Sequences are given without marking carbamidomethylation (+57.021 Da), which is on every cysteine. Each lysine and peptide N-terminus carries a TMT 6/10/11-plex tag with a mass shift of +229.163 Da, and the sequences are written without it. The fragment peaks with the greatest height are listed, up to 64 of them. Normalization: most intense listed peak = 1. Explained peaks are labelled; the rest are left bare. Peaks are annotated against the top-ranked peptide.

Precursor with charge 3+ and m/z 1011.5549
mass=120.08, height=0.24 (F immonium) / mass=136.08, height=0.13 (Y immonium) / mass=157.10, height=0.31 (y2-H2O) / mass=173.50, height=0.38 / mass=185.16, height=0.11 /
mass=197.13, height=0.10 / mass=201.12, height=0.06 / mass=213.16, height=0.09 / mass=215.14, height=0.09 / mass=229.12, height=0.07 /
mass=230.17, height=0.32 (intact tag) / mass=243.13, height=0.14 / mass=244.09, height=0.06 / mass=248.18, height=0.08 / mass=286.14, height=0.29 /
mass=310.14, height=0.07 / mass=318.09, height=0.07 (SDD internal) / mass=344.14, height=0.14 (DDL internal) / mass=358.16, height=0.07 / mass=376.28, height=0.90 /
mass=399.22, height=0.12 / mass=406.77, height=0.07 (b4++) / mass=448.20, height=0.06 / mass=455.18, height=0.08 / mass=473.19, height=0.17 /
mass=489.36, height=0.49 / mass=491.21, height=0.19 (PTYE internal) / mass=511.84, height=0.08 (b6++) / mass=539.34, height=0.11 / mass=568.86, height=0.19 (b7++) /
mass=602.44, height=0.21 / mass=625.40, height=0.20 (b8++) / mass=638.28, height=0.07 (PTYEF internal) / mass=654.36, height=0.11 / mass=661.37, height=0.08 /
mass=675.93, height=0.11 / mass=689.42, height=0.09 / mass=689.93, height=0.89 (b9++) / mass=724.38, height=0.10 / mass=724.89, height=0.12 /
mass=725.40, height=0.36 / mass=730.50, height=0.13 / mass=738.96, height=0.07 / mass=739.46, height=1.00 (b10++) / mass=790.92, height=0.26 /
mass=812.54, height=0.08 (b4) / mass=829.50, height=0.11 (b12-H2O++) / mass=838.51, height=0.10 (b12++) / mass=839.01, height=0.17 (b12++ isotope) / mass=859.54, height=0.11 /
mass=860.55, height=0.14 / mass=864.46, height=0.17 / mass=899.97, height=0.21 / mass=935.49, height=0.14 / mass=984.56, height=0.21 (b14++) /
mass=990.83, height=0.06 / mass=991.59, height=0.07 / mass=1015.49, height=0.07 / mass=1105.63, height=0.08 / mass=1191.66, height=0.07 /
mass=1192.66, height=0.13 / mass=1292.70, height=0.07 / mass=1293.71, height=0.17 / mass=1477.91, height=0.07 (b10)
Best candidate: KGPAPLNLEVPTYEFTSDDLVIVG
Estimated confidence: 90%
Modified residues: only the fixed ones
Molecular formula: C134[13C]8H224N28[15N]2O42
Calculated mass: 3031.6523 Da
Precursor mass error: -3.1 ppm
Stretches of unproven order: K1-A4, P5-L6, P11-T12, Y13-E14, F15-G24

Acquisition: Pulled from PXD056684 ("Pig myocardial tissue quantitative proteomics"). The material is from Sus scrofa domesticus. Sample details: strain: Large White; material: myocardial tissue. Proteins were subjected to digestion with trypsin. Data were collected with HCD fragmentation on Orbitrap Fusion.